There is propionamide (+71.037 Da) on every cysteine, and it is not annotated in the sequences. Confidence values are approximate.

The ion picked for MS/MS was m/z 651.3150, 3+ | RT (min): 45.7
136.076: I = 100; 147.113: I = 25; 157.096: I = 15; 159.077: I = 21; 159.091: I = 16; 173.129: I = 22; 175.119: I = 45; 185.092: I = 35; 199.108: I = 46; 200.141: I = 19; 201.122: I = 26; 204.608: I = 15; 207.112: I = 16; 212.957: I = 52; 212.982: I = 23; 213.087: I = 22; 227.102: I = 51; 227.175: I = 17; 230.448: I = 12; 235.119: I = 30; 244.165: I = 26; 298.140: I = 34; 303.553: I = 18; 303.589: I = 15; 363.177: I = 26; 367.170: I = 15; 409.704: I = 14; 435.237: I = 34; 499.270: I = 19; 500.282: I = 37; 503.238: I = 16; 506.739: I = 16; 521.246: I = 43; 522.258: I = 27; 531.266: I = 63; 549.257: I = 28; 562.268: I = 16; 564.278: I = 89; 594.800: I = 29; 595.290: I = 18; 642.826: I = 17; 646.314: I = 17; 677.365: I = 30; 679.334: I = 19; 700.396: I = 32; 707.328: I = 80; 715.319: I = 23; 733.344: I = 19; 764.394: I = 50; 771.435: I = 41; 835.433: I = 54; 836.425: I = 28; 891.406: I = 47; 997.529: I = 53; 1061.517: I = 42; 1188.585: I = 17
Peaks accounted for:
y1+ +R 175.119
y3+ +LM[Oxidation] 435.237
y4+ +E 564.278
y5+ +I 677.365
y6+ +S 764.394
y7+ +A 835.433
y9+ +PE 1061.517
y9++ 531.266
b2+ +SA 159.077
b5+ +PHQ 521.246
b6+ +W 707.328
b8+ +PS 891.406
y4-CH4SO+ 500.282
y6-CH4SO+ 700.396
y7-CH4SO+ 771.435
y7-NH3++ 409.704
y9-CH4SO+ 997.529
y9-CH4SO++ 499.270
y9-H2O++ 522.258
b5-H2O+ 503.238
a6+ 679.334
internal PEA 298.140
internal PHQ 363.177
internal PHQW 549.257
internal PHQWPS 733.344
Imm-W 159.091
Leading candidate: SAPHQWPSPEASIELM[Oxidation]R
Certainty: 99%
Modified residues: oxidation on M16
Elemental formula: C85H130N24O27S
Explained intensity: 56%
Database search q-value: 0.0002
Order taken from the database: S1-A2, P3-Q5, P7-S8, P9-E10, L15-M16

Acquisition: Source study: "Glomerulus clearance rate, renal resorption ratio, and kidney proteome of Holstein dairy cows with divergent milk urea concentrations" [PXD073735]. The origin of the sample is Bos taurus. Experimental condition: strain: German Holstein; material: kidney cortex and medulla; medium: total mixed ration, 15% crude protein. Digestion was done with trypsin. Tandem mass spectra were obtained on Q Exactive HF.